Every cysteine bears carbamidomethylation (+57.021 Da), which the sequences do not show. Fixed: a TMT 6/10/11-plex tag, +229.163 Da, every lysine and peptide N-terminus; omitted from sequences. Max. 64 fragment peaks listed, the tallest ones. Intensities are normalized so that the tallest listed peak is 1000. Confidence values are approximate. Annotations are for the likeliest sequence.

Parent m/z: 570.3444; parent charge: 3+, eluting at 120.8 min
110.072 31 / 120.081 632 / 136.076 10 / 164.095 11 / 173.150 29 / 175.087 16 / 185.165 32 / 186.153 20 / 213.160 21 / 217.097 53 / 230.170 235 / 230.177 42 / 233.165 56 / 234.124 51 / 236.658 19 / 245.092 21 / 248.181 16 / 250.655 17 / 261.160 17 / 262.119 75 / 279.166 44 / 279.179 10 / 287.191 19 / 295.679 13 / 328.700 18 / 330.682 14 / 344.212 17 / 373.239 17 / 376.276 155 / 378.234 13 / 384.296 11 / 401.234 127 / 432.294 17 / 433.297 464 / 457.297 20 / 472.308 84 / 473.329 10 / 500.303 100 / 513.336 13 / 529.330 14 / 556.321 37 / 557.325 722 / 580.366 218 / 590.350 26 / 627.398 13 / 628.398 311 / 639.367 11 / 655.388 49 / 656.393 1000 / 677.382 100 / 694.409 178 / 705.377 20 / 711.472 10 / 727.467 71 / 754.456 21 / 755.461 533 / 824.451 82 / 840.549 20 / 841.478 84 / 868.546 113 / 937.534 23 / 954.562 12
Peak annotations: y1 +K 376.276; y2 +G 433.297; y3 +F 580.366; y4 +N 694.409; y5 +F 841.478; y6 +L 954.562; b1 +G 287.191; b2 +N 401.234; b3 +V 500.303; b4 +G 557.325; b5 +V 656.393; b6 +V 755.461; b7 +L 868.546; y4-NH3 677.382; y5-NH3 824.451; y6-NH3 937.534; b5-NH3 639.367; a2 373.239; a3 472.308; a4 529.330; a5 628.398; a6 727.467; a7 840.549; internal VL-CO 185.165; internal VL 213.160; internal LF-CO 233.165; internal FN-CO 234.124; internal LF 261.160; internal FN 262.119; imm F 120.081; cleaved tag 230.170
Candidate: GNVGVVLFNFGK
Match confidence: near certain, 99%
Lower-ranked matches: none close
PTMs: only the fixed ones; Formula: C75[13C]8H131N17[15N]2O19; Calculated mass: 1708.0078 Da; Precursor error: +2.1 ppm; Bonds covered: 11 of 11; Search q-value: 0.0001; Source protein: Deoxyuridine 5'-triphosphate nucleotidohydrolase, mitochondrial (DUT, P33316); Protein positions: 195-206

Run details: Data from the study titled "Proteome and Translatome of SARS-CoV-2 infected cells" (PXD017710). The sample derives from Homo sapiens. The sample: run type: fraction series; material: cells; fraction: 8. Peptides were generated by digestion with trypsin. Spectra from Q Exactive HF, fragmentation method HCD.